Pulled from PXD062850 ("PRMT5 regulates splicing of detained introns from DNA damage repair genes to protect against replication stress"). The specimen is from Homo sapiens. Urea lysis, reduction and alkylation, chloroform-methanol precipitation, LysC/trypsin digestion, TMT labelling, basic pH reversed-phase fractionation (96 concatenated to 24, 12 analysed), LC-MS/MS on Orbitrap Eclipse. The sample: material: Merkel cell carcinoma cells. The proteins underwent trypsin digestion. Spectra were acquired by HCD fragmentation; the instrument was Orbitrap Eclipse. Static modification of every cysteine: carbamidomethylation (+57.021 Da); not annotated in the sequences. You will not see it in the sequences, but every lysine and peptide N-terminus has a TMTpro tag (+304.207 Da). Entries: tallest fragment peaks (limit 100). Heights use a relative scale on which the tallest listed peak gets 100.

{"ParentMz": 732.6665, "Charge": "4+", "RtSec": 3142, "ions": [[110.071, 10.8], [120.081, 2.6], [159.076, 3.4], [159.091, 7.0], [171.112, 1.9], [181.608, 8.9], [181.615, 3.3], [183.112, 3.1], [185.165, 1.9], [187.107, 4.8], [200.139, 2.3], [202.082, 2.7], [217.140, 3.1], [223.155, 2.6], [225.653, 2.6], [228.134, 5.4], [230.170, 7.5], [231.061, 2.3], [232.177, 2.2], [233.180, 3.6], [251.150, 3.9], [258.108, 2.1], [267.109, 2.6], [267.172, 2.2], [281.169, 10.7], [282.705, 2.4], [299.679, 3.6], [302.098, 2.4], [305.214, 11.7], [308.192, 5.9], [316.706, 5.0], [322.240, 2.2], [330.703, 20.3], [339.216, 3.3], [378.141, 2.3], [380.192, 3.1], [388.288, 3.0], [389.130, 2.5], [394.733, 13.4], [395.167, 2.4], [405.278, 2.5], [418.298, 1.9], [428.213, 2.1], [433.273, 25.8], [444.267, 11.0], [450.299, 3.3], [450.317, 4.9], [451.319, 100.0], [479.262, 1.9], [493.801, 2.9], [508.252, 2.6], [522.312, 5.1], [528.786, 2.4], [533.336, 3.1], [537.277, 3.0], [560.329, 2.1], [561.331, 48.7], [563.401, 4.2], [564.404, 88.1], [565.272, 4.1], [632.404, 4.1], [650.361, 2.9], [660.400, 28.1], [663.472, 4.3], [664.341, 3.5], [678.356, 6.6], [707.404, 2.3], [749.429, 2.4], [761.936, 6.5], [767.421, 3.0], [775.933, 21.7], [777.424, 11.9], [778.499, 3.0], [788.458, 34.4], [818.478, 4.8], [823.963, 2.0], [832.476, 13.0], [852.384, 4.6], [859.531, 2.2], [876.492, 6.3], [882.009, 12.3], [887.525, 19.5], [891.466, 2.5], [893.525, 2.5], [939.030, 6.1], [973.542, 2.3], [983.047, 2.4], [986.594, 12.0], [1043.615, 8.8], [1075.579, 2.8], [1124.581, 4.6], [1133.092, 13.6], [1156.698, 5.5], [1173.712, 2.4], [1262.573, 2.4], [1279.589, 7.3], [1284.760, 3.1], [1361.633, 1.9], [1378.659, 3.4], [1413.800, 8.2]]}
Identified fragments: 110.071 H immonium, 159.076 int(SA), 171.112 int(GL), 200.139 int(QV-CO), 202.082 int(NS), 223.155 int(HL-CO), 228.134 int(QV), 231.061 int(DD), 251.150 int(HL), 258.108 int(QE), 267.109 int(EH), 282.705 y2++, 302.098 int(ADD), 305.214 whole tag, 380.192 int(EHL), 389.130 int(SADD), 395.167 int(QEH), 405.278 a1, 428.213 int(GLQE), 433.273 b1, 451.319 y1, 479.262 int(EHLV), 508.252 int(LQEH), 533.336 a2, 561.331 b2, 564.404 y2, 632.404 a3, 660.400 b3, 663.472 y3, 767.421 b11-NH3++, 775.933 b11++, 778.499 y4, 788.458 b4, 823.963 b12-NH3++, 832.476 b12++, 859.531 a5, 876.492 y5-NH3, 882.009 b13++, 887.525 b5, 893.525 y5, 939.030 b14++, 973.542 b15-H2O++, 986.594 b6, 1043.615 b7, 1075.579 b17++, 1124.581 b18-NH3++, 1133.092 b18++, 1156.698 b8, 1284.760 b9, 1413.800 b10
Proposed peptides:
  QQVQVVGLQEHLVNSADDVIK: almost certain, 99%
Modifications: only the fixed ones; Monoisotopic mass: 2926.6373 Da; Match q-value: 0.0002; From protein: Kinesin-like protein KIF2C (KIF2C, Q99661); Precursor neutral mass: 2926.637 Da; Residues whose order the peaks leave open: S15-A16